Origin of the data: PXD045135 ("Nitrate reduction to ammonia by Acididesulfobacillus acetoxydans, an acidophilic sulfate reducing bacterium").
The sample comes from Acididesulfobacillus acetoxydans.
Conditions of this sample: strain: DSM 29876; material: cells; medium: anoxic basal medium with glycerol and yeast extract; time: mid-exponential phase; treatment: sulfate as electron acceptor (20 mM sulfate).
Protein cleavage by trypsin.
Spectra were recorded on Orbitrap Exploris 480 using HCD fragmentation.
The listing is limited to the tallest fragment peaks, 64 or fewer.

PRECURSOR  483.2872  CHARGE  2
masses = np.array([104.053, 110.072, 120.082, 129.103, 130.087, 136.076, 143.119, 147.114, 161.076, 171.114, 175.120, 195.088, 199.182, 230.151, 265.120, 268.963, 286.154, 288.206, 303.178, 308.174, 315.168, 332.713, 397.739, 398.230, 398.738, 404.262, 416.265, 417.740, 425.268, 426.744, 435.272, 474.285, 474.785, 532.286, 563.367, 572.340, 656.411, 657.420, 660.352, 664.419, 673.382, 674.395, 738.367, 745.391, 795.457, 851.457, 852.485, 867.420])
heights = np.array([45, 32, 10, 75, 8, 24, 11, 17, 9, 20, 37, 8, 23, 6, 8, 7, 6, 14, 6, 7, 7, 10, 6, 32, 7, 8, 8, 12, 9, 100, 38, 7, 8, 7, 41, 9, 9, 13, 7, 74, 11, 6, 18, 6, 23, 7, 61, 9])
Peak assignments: immonium M at 104.053; immonium F at 120.082; a2 at 143.119; b2 at 171.114; y1 at 175.120; internal TK at 230.151; y2 at 288.206; y5^2+ at 332.713; y6^2+ at 398.230; y7-18^2+ at 417.740; y7^2+ at 426.744; y3 at 435.272; p-18^2+ at 474.285; p-18^2+ 13C at 474.785; y4 at 563.367; b6-18 at 660.352; y5 at 664.419; y6 at 795.457; y7 at 852.485
Best hit: LGMTKFLR
Probability: 99%
Mods: none
Elemental formula: C44H76N12O10S
Error: +7.3 ppm
Explained intensity: 60%
Protein: Sulfite reductase (NADPH) (DEACI_0668, A0A8S0W6P1)
Protein positions: 359-366
Neutral mass: 964.560 Da
Stretches of unproven order: none